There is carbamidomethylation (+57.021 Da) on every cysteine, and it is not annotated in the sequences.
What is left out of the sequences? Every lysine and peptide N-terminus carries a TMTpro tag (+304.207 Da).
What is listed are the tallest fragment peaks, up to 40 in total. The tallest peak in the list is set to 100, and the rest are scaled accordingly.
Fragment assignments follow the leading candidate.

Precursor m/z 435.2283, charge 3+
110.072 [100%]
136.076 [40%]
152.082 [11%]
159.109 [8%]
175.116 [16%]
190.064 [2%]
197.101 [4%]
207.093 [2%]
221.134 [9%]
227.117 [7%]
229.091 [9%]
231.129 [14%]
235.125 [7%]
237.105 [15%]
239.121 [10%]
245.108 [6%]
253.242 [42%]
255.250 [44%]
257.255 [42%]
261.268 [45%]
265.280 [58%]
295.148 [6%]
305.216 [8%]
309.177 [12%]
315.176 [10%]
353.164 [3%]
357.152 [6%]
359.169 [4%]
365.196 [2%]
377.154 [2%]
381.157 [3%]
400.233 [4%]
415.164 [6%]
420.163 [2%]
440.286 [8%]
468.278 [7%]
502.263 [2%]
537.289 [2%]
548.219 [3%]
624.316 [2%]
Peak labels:
* 110.072 = imm H
* 136.076 = imm Y
* 175.116 = y1
* 305.216 = tag ion
* 400.233 = y3
* 440.286 = a1
* 468.278 = b1
* 537.289 = y4
* 624.316 = y5
Candidates, best first:
* YPDSHQPR: very high, 98%
Chemical formula: C51[13C]7H87N15[15N]2O17
Bond coverage: 5 of 7
Source protein: HCLS1-associated protein X-1 (Hax1, A0A3L7IGC1)
Residues: 130-137
Taxon: Cricetulus griseus
Precursor neutral mass: 1302.663 Da

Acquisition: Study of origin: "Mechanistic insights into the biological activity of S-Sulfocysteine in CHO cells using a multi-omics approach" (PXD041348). The biological source of the sample is Cricetulus griseus. Sample conditions: run type: fraction series; strain: CHO-K1 GS; material: cells; extract: tryptic peptides, high pH reversed-phase fraction; fraction: fraction 2. Proteins were cut into peptides with trypsin. Spectra were acquired on timsTOF Pro.